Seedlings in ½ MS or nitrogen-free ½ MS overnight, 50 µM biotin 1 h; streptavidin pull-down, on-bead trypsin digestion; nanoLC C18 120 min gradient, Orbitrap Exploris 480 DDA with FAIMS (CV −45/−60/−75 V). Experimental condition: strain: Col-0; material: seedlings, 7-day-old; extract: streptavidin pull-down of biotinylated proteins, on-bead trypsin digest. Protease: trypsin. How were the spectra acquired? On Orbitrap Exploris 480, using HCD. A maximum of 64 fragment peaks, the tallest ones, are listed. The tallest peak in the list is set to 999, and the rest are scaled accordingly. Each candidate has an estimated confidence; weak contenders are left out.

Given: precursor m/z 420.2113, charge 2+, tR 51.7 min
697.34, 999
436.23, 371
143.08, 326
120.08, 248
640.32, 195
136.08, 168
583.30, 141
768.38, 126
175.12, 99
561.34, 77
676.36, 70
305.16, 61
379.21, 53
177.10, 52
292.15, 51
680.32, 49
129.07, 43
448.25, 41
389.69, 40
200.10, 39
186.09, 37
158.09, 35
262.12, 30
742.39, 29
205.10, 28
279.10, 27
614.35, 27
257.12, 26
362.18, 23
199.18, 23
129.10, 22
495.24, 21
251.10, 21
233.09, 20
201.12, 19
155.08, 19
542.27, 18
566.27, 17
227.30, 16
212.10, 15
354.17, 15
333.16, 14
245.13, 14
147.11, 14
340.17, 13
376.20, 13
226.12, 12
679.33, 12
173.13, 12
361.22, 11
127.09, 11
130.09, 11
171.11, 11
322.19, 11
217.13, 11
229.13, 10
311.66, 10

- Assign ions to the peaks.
  175.12 → y1
322.19 → y2
379.21 → y3
436.23 → y4
583.30 → y5
292.15 → y5^2
640.32 → y6
697.34 → y7
768.38 → y8
143.08 → b2
200.10 → b3
257.12 → b4
158.09 → y1-17
305.16 → y2-17
362.18 → y3-17
566.27 → y5-17
680.32 → y7-17
229.13 → a4
129.07 → internal AG
177.10 → internal GF-28
186.09 → internal AGG
205.10 → internal GF
262.12 → internal GGF
333.16 → internal AGGF
120.08 → imm F

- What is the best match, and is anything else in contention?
  AAGGFGGFR (confident, 99%)

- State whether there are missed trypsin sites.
  The peptide contains none.

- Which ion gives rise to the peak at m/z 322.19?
  mz=322.19; ion=y2; description=the last 2 residues (FR), charge 1+

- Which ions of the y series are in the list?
  y1, y2, y3, y4, y5, y6, y7 and y8.

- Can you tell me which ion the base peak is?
  At m/z 697.34: y7, corresponding to the last 7 residues (GGFGGFR), charge 1+.